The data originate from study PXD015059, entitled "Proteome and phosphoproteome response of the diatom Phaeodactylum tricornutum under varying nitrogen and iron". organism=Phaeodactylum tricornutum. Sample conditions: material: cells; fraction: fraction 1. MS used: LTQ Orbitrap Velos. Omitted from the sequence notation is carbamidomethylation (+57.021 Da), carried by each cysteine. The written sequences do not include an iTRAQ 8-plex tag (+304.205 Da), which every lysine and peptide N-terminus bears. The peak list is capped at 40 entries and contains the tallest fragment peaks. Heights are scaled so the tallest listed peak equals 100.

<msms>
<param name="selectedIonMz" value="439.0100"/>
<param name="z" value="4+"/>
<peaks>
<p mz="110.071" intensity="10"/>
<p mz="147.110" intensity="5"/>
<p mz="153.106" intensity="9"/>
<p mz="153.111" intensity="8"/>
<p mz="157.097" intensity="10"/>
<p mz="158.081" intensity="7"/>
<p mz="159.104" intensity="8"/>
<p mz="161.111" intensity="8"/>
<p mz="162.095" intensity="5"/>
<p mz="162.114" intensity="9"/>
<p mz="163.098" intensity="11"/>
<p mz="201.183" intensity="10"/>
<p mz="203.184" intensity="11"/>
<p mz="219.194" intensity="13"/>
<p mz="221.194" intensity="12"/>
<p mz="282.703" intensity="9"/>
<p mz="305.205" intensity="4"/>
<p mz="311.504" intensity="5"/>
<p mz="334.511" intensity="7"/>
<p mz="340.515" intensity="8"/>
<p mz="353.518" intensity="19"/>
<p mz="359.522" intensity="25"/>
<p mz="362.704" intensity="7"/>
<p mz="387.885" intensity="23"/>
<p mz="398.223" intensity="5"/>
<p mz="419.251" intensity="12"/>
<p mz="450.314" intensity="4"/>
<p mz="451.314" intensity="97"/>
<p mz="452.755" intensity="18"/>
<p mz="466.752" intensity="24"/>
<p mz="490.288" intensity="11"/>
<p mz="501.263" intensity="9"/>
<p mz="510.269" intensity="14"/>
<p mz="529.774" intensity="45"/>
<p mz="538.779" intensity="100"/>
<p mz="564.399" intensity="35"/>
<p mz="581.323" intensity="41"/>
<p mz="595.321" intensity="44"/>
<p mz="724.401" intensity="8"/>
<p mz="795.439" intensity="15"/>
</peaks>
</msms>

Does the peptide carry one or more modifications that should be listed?
Nope.

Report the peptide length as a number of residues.
It has 11 residues.

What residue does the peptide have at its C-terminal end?
Lysine, symbol K.

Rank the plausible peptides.
NAPHAHSGLLK
How sure: 99%

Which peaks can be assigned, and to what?
b8^2+: 538.779
y1: 451.314
b8-H2O^2+: 529.774
b9^2+: 595.321
y2: 564.399
b8^3+: 359.522
b6^2+: 466.752
b5: 795.439
b7^2+: 510.269
b1: 419.251
b2: 490.288
imm H: 110.071
y2^2+: 282.703
b7-H2O^2+: 501.263
b7^3+: 340.515
b4: 724.401
b4^2+: 362.704
b5^2+: 398.223
b6^3+: 311.504

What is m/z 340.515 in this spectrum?
The ion at m/z 340.515 is b7^3+, corresponding to the first 7 residues (NAPHAHS), charge 3+.

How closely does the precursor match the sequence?
The calculated m/z equals 439.0137; accordingly, the error equals -8.4 ppm.